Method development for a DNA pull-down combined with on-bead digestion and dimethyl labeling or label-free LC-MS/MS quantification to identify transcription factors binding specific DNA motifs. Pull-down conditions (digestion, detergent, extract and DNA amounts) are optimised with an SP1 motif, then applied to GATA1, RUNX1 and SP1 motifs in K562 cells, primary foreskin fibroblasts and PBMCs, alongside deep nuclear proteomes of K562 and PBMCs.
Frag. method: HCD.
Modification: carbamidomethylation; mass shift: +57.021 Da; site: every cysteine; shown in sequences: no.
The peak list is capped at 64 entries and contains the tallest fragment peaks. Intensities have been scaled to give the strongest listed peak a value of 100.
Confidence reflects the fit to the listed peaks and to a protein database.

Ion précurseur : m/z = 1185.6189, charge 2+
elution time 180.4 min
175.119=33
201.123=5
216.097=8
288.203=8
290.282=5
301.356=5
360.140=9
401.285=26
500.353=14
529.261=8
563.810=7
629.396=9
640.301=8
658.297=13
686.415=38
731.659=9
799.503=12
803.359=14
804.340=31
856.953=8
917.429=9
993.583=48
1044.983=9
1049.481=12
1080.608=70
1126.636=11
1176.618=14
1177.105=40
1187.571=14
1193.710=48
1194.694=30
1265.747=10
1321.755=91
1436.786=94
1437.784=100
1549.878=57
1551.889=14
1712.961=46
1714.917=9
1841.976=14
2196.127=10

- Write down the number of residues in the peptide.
  Number of residues: 22.

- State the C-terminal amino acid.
  The residue is arginine (R).

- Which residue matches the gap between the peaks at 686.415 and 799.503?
  The gap is 113.088, which matches leucine or isoleucine (L/I), residue mass 113.084.

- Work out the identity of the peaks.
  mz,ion
175.119,y1
201.123,internal LS
216.097,internal NT
288.203,y2
360.140,internal TEE
401.285,y3
500.353,y4
529.261,b5
629.396,y5
640.301,b6-H2O
658.297,b6
686.415,y6
799.503,y7
803.359,b7-H2O
804.340,b7-NH3
917.429,b8-NH3
993.583,y9
1049.481,b9
1080.608,y10
1176.618,p-H2O++
1177.105,p-NH3++
1193.710,y11
1321.755,y13
1436.786,y14
1437.784,y14 isotope
1549.878,y15
1712.961,y16
1841.976,y17
2196.127,b21

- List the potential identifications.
  LANTEEYIDGALSGHLGEVLIR - 99%

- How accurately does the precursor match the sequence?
  The computed m/z is 1185.6186; the error is therefore +0.2 ppm.